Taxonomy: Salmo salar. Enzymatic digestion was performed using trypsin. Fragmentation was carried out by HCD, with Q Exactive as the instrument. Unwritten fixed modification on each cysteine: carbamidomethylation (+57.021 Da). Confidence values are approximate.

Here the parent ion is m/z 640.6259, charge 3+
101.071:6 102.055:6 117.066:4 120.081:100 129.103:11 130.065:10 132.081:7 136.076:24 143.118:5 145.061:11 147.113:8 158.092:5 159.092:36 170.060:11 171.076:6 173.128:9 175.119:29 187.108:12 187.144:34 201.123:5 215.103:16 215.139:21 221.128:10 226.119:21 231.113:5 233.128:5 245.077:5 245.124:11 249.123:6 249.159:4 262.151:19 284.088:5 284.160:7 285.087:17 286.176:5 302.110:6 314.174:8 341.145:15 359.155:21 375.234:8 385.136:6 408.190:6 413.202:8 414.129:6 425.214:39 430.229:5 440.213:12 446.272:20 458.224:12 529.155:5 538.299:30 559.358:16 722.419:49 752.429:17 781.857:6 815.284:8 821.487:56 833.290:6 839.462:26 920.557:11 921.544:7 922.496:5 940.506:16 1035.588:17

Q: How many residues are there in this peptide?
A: A total of 16 residues.

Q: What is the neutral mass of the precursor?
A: 1918.856 Da; that is (m/z − 1.00728) times 3.

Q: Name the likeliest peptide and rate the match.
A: {"WDEDGETFTSLTLYSR": "confident"}

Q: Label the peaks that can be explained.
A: 102.055 is imm. E | 120.081 is imm. F | 136.076 is imm. Y | 158.092 is y1-NH3+ | 159.092 is imm. W | 173.128 is int SL-CO | 175.119 is y1+ | 187.144 is int LT-CO | 201.123 is int SL | 215.139 is int LT | 221.128 is int TF-CO | 231.113 is int TF-H2O | 245.077 is int DE | 245.124 is y2-NH3+ | 249.123 is int TF | 262.151 is y2+ | 302.110 is b2+ | 408.190 is y3-NH3+ | 425.214 is y3+ | 538.299 is y4+ | 752.429 is y6+ | 815.284 is b7-H2O+ | 833.290 is b7+ | 839.462 is y7+ | 922.496 is y8-H2O+ | 940.506 is y8+
Likely co-fragmented peptide: GSVDVVYLALSR, charge 2, m/z 639.86; its peaks: 145.061 is b2+ | 359.155 is b4+ | 375.234 is y3+ | 446.272 is y4+ | 458.224 is b5+ | 559.358 is y5+ | 722.419 is y6+ | 821.487 is y7+ | 920.557 is y8+ | 1035.588 is y9+